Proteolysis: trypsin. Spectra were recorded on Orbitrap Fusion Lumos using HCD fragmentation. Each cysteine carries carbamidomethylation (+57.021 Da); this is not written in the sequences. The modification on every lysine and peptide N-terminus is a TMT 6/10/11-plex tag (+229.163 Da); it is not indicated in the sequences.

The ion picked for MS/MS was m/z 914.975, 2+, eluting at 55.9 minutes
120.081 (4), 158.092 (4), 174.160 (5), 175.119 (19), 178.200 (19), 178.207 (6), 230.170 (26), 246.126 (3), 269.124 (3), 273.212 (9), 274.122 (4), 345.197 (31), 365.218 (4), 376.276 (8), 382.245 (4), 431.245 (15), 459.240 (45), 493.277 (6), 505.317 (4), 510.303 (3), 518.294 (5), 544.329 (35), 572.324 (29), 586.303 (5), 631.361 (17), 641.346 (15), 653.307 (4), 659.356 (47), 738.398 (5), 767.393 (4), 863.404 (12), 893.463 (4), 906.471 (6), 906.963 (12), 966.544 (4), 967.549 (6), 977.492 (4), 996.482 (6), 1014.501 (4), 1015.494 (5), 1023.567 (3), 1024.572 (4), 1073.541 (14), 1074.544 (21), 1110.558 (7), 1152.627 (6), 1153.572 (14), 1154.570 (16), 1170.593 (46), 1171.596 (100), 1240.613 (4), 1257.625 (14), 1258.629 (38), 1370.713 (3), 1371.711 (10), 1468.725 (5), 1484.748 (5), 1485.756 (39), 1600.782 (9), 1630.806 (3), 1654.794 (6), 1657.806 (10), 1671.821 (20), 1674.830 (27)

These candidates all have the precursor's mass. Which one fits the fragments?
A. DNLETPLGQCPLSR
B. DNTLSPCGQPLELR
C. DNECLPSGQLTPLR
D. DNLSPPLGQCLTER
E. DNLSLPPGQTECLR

Candidate D. Tally of matched b and y ions: 7 for A, 5 for B, 5 for C, 14 for D and 12 for E.

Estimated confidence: 99%
Peak annotations:
  175.12 y1
  518.29 y4
  863.40 y7
  1073.54 y9
  1170.59 y10
  1257.63 y11
  1370.71 y12
  1484.75 y13
  345.20 b1
  459.24 b2
  572.32 b3
  659.36 b4
  966.54 b7
  1023.57 b8
  158.09 y1-NH3
  1153.57 y10-NH3
  641.35 b4-H2O
  738.40 b5-H2O
  431.25 a2
  544.33 a3
  631.36 a4
  246.13 int(CL-CO)
  274.12 int(CL)
  365.22 int(PPLG)
  493.28 int(PPLGQ)
  653.31 int(PPLGQC)
  230.17 whole tag
  1024.57 b8 isotope
  1154.57 y10-NH3 isotope